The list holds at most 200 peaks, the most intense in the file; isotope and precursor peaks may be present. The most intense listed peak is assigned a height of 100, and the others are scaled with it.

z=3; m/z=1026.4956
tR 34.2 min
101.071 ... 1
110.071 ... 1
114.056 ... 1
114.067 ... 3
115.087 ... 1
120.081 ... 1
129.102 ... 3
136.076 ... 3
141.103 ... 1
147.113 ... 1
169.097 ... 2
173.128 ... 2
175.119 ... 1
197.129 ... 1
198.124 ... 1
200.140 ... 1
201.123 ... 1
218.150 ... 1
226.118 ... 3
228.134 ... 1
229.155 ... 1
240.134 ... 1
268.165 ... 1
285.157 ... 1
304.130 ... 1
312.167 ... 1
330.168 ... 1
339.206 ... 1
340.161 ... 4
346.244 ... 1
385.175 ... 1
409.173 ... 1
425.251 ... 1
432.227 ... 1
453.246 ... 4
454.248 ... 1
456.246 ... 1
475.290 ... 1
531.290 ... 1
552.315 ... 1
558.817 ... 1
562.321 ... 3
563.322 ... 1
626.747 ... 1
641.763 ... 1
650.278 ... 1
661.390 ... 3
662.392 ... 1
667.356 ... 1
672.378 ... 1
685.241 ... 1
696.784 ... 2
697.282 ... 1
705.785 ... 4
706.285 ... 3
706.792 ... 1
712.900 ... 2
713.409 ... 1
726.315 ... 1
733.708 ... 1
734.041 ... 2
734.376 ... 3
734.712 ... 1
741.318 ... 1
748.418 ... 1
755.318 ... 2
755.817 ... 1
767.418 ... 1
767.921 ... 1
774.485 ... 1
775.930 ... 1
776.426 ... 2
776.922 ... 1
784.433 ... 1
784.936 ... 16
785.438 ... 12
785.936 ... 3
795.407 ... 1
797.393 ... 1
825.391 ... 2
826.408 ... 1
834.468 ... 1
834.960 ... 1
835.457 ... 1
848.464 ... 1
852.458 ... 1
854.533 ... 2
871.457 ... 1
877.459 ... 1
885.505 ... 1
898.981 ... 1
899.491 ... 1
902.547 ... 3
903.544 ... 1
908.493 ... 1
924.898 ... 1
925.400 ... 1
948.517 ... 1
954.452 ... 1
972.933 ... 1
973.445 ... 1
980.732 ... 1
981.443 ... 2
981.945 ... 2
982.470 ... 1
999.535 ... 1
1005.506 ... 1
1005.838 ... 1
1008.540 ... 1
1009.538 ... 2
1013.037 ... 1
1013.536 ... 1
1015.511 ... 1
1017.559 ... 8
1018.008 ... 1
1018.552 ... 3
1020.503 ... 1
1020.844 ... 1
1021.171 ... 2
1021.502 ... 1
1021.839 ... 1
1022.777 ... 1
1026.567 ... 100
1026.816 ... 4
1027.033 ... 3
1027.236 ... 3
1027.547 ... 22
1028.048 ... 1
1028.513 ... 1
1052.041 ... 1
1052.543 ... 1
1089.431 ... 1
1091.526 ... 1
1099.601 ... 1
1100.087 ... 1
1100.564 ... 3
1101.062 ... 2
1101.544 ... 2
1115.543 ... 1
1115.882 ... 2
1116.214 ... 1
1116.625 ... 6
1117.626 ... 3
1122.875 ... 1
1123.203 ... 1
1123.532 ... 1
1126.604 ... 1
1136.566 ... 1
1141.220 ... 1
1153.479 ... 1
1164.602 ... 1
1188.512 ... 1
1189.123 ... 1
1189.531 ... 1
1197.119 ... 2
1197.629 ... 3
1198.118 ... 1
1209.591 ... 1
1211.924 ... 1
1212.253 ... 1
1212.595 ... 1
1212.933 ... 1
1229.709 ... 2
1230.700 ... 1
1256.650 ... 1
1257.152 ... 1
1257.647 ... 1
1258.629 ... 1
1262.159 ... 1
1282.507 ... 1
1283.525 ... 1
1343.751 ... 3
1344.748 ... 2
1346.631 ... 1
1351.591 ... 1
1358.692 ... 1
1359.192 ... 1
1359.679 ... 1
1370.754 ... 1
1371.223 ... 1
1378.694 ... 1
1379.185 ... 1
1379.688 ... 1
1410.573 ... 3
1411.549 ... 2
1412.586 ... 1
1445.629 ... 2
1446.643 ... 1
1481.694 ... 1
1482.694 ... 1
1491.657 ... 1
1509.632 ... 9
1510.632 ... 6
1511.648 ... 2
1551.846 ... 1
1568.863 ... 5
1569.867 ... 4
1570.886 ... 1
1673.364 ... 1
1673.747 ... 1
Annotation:
147.113 → y_1+
218.150 → y_2+
346.244 → y_3+
475.290 → y_4+
562.321 → y_5+
661.390 → y_6+
1017.559 → y_9+
1116.625 → y_10+
558.817 → y_10++
1229.709 → y_11+
1343.751 → y_12+
672.378 → y_12++
1568.863 → y_14+
784.936 → y_14++
834.468 → y_15++
1197.119 → y_21++
1378.694 → y_24++
409.173 → b_4+
685.241 → b_6+
1153.479 → b_10+
1282.507 → b_11+
641.763 → b_11++
1410.573 → b_12+
705.785 → b_12++
1509.632 → b_13+
755.318 → b_13++
924.898 → b_16++
981.443 → b_17++
129.102 → y_1-H2O+
200.140 → y_2-H2O+
201.123 → y_2-NH3+
885.505 → y_8-NH3+
999.535 → y_9-H2O+
1099.601 → y_10-NH3+
1551.846 → y_14-NH3+
775.930 → y_14-H2O++
776.426 → y_14-NH3++
304.130 → b_3-H2O+
696.784 → b_12-H2O++
1445.629 → b_13-CH4SO+
972.933 → b_17-NH3++
1020.503 → prec-H2O+++
197.129 → internal VP
198.124 → internal PQ-CO
226.118 → internal PQ
228.134 → internal QV
340.161 → internal PQN
453.246 → internal QVPQ
456.246 → internal LVDQ
552.315 → internal PQNLV
101.071 → Q immonium
110.071 → H immonium
120.081 → F immonium
136.076 → Y immonium
454.248 → internal QVPQ M+1
563.322 → y_5+ M+1
662.392 → y_6+ M+1
697.282 → b_12-H2O++ M+1
706.285 → b_12++ M+1
706.792 → b_12++ M+2
755.817 → b_13++ M+1
776.922 → y_14-NH3++ M+1
785.438 → y_14++ M+1
785.936 → y_14++ M+2
925.400 → b_16++ M+1
981.945 → b_17++ M+1
1020.844 → prec-H2O+++ M+1
1021.171 → prec-H2O+++ M+2
1021.502 → prec-H2O+++ M+3
1117.626 → y_10+ M+1
1197.629 → y_21++ M+1
1344.748 → y_12+ M+1
1379.185 → y_24++ M+1
1379.688 → y_24++ M+2
1446.643 → b_13-CH4SO+ M+1
1510.632 → b_13+ M+1
1511.648 → b_13+ M+2
1569.867 → y_14+ M+1
Top candidate: ASYSM[Oxidation]EPSHFEQVPQNLVDQIVSEKAK
P(correct): 90%
PTMs: oxidation on M5
Formula: C134H209N35O46S
Calculated monoisotopic mass: 3076.4812 Da
Share of listed intensity explained: 40%
Backbone bonds with an ion: 17 of 26
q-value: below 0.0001
Protein: Elongation factor G (fusA, B2UMU2)
Protein's organism: Akkermansia muciniphila
Observed mass: 3076.465 Da
Stretches of unproven order: A1-Y3, M5-E6, P7-F10, P14-Q15, D19-I21

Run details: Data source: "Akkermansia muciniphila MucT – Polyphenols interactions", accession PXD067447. Organism: Akkermansia muciniphila ATCC BAA-835. Conditions of this sample: strain: MucT (ATCC BAA-835); material: cells; medium: basal medium; treatment: vehicle control; time: 21 h. Digestion was done with trypsin. MS2 spectra: HCD, acquired on Orbitrap Exploris 480.